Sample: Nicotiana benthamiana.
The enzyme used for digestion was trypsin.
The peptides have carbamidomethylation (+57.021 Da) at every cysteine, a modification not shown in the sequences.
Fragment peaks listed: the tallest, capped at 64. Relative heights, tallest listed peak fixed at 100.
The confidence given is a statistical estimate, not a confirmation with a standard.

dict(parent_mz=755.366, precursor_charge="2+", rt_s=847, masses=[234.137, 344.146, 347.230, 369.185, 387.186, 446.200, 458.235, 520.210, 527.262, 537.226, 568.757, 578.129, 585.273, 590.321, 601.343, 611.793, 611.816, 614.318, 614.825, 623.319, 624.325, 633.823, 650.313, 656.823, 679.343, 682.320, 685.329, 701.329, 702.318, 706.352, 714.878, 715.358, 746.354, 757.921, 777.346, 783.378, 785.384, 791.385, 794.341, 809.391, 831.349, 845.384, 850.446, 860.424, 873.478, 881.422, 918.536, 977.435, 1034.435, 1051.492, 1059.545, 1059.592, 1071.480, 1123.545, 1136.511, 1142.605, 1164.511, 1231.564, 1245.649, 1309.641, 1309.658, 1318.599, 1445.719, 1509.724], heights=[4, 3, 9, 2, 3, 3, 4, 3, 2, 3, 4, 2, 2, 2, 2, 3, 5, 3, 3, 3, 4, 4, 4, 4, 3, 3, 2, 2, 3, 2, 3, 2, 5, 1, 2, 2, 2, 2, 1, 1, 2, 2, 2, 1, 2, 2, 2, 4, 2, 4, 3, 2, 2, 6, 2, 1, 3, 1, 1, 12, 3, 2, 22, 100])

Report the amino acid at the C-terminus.
Lysine, K.

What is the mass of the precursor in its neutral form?
Computed: 1508.717 Da. Method: (m/z − 1.00728) × 2.

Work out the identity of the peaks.
1509.72 prec | 1309.64 y11 | 347.23 y3 | 1123.55 y9 | 611.82 y10²⁺ | 746.35 prec-H2O²⁺ | 977.44 b9 | 1059.55 y9-CH4SO | 682.32 b12²⁺ | 387.19 b4 | 831.35 b8-NH3 | 791.39 y6-H2O | 1245.65 y11-CH4SO | 809.39 y6

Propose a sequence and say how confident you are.
AESVADKM[Oxidation]EWLSK
Match probability: 0.99